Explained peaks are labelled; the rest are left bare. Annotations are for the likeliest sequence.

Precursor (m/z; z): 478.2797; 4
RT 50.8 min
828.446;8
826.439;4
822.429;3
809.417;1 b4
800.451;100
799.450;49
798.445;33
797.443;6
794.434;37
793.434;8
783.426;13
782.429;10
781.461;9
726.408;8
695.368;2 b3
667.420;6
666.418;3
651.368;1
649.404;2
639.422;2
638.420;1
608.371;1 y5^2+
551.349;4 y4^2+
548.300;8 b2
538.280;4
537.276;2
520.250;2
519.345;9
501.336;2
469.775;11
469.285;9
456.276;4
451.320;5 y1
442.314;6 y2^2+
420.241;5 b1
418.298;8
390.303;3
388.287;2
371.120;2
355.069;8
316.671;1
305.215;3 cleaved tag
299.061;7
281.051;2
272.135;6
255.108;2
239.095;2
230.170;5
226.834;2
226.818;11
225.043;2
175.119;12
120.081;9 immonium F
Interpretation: [TMTpro]-DQFNSMK[TMTpro]K[TMTpro], probability 0.90
Bond coverage: 6 of 7; Stretches of unproven order: S5-M6

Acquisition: Digestion: trypsin. The instrument was Orbitrap Fusion Lumos.